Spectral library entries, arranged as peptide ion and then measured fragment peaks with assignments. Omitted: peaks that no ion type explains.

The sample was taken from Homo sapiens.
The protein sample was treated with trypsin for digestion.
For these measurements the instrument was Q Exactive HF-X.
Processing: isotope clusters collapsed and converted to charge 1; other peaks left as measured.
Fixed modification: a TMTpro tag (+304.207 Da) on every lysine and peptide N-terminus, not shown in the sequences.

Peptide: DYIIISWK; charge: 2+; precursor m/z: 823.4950
[136.076] 10 (Y immonium)
[159.092] 6 (W immonium)
[201.123] 5 (internal IS)
[277.155] 4 (internal YI)
[305.214] 27 (cleaved tag)
[390.238] 4 (internal YII)
[420.242] 63 (b1)
[451.320] 60 (y1)
[555.311] 17 (a2)
[583.306] 66 (b2)
[637.400] 31 (y2)
[668.395] 23 (a3)
[678.383] 3 (b3-H2O)
[696.390] 100 (b3)
[724.432] 63 (y3)
[781.479] 8 (a4)
[809.474] 92 (b4)
[837.517] 36 (y4)
[894.564] 5 (a5)
[922.558] 41 (b5)
[950.601] 18 (y5)
[991.579] 15 (b6-H2O)
[1009.591] 18 (b6)
[1063.687] 4 (y6)
[1177.661] 4 (b7-H2O)
[1226.747] 6 (y7)
[1645.984] 29 (prec)
Estimated confidence: 0.99

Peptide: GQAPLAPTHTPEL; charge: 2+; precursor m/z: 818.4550
[110.072] 98 (H immonium)
[243.134] 23 (y2-H2O)
[305.214] 19 (cleaved tag)
[358.197] 23 (y3)
[437.216] 11 (internal PTHT)
[490.295] 24 (b2)
[533.338] 9 (a3)
[561.333] 71 (b3)
[578.294] 14 (y5-H2O)
[743.474] 13 (a5)
[771.469] 62 (b5)
[814.511] 8 (a6)
[842.507] 100 (b6)
[1022.598] 12 (b8-H2O)
[1040.607] 26 (b8)
[1149.670] 13 (a9)
[1177.667] 13 (b9)
[1278.712] 11 (b10)
Estimated confidence: 0.99

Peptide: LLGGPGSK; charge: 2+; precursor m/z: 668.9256
[305.214] 50 (cleaved tag)
[390.304] 43 (a1)
[418.299] 100 (b1)
[451.320] 30 (y1)
[503.388] 7 (a2)
[531.383] 39 (b2)
[538.353] 15 (y2)
[588.405] 24 (b3)
[595.375] 6 (y3)
[645.426] 30 (b4)
[692.427] 52 (y4)
[749.449] 34 (y5)
[799.500] 6 (b6)
[806.470] 58 (y6)
[858.538] 3 (a7)
[886.532] 7 (b7)
[919.555] 40 (y7)
[1336.847] 79 (prec)
Estimated confidence: 0.99